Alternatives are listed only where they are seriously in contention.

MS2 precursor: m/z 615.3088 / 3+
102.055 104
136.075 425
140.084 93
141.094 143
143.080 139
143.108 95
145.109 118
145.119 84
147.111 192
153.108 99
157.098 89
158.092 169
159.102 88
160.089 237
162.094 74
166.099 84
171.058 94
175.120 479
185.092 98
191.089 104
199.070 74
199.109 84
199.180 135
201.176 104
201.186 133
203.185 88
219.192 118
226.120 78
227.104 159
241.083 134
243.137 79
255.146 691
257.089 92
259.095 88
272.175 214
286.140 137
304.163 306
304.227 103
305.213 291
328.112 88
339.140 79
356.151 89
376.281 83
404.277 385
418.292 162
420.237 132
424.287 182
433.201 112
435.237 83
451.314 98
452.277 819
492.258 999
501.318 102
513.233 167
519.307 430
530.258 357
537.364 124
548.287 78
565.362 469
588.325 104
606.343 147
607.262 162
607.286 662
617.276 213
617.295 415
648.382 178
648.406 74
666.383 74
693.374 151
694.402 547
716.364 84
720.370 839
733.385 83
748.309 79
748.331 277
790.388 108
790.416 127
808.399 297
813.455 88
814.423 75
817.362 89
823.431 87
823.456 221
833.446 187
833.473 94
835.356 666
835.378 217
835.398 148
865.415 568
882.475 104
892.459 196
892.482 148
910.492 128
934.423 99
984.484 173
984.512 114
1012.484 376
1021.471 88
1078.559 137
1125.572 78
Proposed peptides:
* (itraq8)-FLEESVSMSPEER, 90%
Elemental formula: C72[13C]7H126N19[15N]O28S; Monoisotopic mass: 1842.8976 Da; Bonds covered: 12 of 12; Neutral mass: 1842.905 Da; Order not fixed by the main ion series: none
Fragment ions: {"imm E": 102.055, "y1-NH3": 158.092, "y1": 175.120, "y2": 304.163, "tag ion": 305.213, "a1": 424.287, "y3": 433.201, "b1": 452.277, "y4-NH3": 513.233, "y4": 530.258, "a2": 537.364, "b2": 565.362, "y5": 617.295, "b3": 694.402, "y6": 748.331, "y7-H2O": 817.362, "b4": 823.456, "y7": 835.356, "b5-H2O": 892.482, "b5": 910.492, "y8": 934.423, "y9": 1021.471, "b7-H2O": 1078.559}

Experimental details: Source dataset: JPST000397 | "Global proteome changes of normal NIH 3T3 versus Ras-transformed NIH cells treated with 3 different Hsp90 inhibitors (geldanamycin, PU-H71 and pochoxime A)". The sample analysed here came from Mus musculus. Sample details: material: cultured fibroblast cells; time: 24 h treatment; medium: DMEM with 10% fetal bovine serum; mixed in run: normal NIH-3T3 and Ras-transformed NIH-3T3 cells treated with vehicle (DMSO), geldanamycin, PU-H71 or pochoxime A. The protease used was trypsin. The mass spectrometer was TripleTOF 5600.